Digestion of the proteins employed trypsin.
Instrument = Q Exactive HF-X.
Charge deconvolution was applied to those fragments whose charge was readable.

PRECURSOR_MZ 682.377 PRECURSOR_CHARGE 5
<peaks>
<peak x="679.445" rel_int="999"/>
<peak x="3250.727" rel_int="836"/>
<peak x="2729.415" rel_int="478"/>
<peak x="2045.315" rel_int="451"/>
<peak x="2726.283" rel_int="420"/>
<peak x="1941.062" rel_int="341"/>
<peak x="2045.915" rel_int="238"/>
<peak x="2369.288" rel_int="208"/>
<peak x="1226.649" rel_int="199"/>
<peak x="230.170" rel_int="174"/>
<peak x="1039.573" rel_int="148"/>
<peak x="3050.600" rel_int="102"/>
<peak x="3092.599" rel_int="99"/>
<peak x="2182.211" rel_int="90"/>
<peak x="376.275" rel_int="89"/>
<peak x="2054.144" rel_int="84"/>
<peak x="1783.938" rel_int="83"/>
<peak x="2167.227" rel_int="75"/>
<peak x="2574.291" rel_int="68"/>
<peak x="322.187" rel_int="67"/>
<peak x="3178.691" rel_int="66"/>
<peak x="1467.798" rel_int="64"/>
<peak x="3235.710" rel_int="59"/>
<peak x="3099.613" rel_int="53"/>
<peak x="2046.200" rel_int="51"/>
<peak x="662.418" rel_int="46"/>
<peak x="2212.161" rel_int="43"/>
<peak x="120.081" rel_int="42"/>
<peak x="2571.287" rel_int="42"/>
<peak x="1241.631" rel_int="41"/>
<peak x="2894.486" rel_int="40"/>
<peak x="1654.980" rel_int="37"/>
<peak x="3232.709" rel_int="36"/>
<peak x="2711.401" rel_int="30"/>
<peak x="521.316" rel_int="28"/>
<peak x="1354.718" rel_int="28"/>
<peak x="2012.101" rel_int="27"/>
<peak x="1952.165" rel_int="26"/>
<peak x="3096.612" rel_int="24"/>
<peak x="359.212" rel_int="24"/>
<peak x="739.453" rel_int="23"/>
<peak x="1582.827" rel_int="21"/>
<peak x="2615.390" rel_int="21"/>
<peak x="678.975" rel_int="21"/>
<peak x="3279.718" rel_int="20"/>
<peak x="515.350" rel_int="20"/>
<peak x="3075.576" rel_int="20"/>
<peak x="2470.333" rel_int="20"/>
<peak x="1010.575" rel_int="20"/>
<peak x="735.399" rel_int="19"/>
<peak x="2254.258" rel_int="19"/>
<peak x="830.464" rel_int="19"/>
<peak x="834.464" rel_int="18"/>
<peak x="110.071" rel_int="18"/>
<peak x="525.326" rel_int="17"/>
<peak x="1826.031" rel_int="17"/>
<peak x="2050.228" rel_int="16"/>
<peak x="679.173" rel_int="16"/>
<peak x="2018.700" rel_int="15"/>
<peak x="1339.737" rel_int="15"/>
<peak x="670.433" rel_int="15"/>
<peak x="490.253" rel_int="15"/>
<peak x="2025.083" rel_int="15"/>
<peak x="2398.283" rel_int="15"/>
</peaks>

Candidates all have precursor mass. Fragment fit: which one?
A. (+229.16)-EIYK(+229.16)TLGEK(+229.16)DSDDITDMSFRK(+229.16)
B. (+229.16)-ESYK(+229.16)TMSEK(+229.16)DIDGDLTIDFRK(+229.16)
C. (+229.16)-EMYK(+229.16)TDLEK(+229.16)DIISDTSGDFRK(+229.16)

Option C, (+229.16)-EMYK(+229.16)TDLEK(+229.16)DIISDTSGDFRK(+229.16).

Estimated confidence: confident, 99%
Explained peaks: 376.275 y1 +K(+229.16); 679.445 y3 +FR; 1039.573 y7; 1241.631 y9 +SD; 1354.718 y10 +I; 1467.798 y11 +I; 1582.827 y12 +D; 2182.211 y15 +LEK(+229.16); 2398.283 y17 +TD; 359.212 b1 +(+229.16)-E; 490.253 b2 +M; 1010.575 b4 +YK(+229.16); 1226.649 b6 +TD; 1339.737 b7 +L; 1826.031 b9 +EK(+229.16); 1941.062 b10 +D; 2054.144 b11 +I; 2167.227 b12 +I; 2254.258 b13 +S; 2369.288 b14 +D; 2470.333 b15 +T; 2729.415 b18 +SGD; 515.350 y2-NH3; 662.418 y3-NH3; 834.464 y5-NH3; 2711.401 b18-H2O; 678.975 parent-NH3^5; 120.081 Imm-F; 230.170 tag ion; 679.173 parent-NH3^5 isotope